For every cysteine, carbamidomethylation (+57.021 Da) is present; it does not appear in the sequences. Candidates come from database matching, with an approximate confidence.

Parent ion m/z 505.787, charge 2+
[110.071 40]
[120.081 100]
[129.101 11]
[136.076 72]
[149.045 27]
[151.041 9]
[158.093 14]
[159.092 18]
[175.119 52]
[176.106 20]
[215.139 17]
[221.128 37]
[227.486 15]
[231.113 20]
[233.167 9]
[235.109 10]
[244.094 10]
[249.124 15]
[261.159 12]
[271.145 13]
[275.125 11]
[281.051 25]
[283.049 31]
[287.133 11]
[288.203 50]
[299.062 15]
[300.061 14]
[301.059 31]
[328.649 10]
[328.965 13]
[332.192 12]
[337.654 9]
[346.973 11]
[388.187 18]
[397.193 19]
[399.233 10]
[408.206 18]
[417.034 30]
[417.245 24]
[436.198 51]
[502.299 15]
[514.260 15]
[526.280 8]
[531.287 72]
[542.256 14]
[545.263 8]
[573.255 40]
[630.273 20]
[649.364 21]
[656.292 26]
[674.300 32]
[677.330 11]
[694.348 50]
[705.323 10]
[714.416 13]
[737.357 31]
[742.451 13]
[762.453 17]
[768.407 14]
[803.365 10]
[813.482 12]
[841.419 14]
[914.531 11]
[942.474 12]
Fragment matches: 120.081 F immonium, 221.128 a2, 649.364 y6, 231.113 b2-H2O, 762.453 y7, 502.299 y5, 249.124 b2, 332.192 y3, 261.159 y2, 129.101 y1-H2O
Putative peptide: FTLFGIANK
Match confidence: 99%
Modifications: none; Calculated monoisotopic mass: 1009.5597 Da; Intensity explained: 18%; Bonds covered: 5 of 8; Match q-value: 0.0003; Measured neutral mass: 1009.559 Da

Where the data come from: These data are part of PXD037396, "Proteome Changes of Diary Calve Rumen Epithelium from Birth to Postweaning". Taxonomy: Bos taurus. The sample: strain: Holstein; material: rumen epithelium. Proteins were proteolysed with trypsin. Instrument = Q Exactive HF; fragmentation = HCD.